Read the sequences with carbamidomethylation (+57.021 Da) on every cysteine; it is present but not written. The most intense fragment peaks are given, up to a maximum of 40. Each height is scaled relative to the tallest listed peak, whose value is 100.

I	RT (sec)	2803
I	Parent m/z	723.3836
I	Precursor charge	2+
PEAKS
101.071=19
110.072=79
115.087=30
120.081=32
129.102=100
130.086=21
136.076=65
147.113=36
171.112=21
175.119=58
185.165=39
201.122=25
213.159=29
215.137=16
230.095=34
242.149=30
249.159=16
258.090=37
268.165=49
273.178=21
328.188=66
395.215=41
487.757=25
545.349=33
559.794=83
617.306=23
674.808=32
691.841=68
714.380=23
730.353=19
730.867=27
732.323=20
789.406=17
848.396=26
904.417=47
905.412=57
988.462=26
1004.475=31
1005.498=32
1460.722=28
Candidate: VLDITDEDIRTR
Posterior probability: 99%
Modified residues: none
Elemental formula: C60H104N18O23
Theoretical neutral mass: 1444.7522 Da
Mass error: +0.3 ppm
Share of listed intensity explained: 31%
Stretches of unproven order: V1-L2, T5-D6, E7-D8, I9-T11
Interpreted peaks:
559.79 y9^2
328.19 b3
175.12 y1
395.22 y6^2
185.17 a2
545.35 y4
1005.50 y8
213.16 b2
988.46 y8-NH3
714.38 precursor-H2O^2
617.31 y10^2

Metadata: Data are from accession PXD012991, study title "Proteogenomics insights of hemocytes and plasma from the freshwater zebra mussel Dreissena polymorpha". The biological material was derived from Dreissena polymorpha. Digestion was done with trypsin. Tandem mass spectra were obtained on Q Exactive.